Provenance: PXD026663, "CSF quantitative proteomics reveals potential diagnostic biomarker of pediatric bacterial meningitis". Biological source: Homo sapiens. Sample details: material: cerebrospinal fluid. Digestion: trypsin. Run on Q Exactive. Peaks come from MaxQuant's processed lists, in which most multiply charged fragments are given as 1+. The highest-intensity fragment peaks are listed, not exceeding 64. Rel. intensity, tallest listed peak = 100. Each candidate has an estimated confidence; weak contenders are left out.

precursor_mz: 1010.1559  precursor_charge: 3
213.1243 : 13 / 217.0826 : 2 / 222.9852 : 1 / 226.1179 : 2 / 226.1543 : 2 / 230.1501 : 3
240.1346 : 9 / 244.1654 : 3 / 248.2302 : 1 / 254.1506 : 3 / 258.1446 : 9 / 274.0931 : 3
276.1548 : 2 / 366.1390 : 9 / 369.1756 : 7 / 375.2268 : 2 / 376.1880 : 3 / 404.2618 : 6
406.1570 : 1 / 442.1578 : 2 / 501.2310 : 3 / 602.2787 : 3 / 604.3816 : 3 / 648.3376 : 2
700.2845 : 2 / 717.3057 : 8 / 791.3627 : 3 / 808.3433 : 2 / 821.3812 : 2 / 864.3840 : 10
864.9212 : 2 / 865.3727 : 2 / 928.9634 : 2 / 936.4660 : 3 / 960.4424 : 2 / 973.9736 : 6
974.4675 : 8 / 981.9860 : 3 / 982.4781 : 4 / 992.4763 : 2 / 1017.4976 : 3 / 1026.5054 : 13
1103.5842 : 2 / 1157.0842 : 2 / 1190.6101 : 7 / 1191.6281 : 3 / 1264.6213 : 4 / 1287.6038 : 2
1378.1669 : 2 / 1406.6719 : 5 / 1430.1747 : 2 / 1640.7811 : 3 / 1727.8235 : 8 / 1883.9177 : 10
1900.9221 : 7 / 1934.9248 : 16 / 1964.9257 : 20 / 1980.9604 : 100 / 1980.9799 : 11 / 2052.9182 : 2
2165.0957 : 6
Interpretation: [Carbamidomethyl]-LSENTDFLAPGVSSFTDSNQQESITKR
Estimated probability: 70%
Lower-ranked matches: n/a
Identified fragments:
217.08: internal SE
226.12: internal APG
230.15: a2
240.13: b2-18
254.15: internal PGV
258.14: b2
369.18: b3-18
376.19: internal DFL
404.26: y3
501.23: b4
602.28: b5
604.38: y5
700.28: b6-17
717.31: b6
864.38: b7
960.44: b8-17
981.99: y18-18^2
982.48: y18-17^2
1017.50: y19-18^2
1026.51: y19^2
1103.58: y9
1190.61: y10
1264.62: y23^2
1406.67: y12
1640.78: y14
1727.82: y15
1883.92: y17
1980.96: y18
2165.10: y20